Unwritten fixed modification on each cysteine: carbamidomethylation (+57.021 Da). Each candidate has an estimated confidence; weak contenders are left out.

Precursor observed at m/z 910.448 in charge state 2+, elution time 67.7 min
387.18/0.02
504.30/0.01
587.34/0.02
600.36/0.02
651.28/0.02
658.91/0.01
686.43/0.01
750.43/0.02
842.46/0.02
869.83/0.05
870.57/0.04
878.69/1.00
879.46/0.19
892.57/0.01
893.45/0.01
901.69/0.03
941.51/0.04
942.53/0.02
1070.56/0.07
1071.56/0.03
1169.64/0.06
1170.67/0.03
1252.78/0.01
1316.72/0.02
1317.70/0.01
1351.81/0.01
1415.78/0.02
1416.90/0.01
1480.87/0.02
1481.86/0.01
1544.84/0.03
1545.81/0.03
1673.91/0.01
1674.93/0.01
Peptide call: RGSIGENQVEVM[+15.9949]VEEK
Estimated probability: 99%
Chemical formula: C74H126N22O29S
Calculated mass: 1818.8782 Da
Bonds covered: 9 of 15
Order not fixed by the main ion series: R1-E6, N7-Q8
Peak labels:
* 504.30 = y4
* 750.43 = y6
* 879.46 = y7
* 600.36 = b6
* 842.46 = b8
* 941.51 = b9
* 1070.56 = b10
* 1169.64 = b11
* 1316.72 = b12
* 1415.78 = b13
* 1544.84 = b14
* 1673.91 = b15
* 901.69 = p-H2O++
* 942.53 = b9 iso1
* 1071.56 = b10 iso1
* 1170.67 = b11 iso1
* 1317.70 = b12 iso1
* 1416.90 = b13 iso1
* 1545.81 = b14 iso1
* 1674.93 = b15 iso1

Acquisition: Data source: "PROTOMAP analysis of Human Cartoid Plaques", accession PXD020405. Derived from Homo sapiens. Experimental condition: material: carotid atherosclerotic plaque tissue; clinical group: carotid atherosclerosis; method: SDS-PAGE in-gel tryptic digest, label-free LC-MS/MS; fraction: gel band 4. The digesting enzyme was trypsin. The peptide ions were fragmented by CID. Fragment tolerance: 0.5 m/z.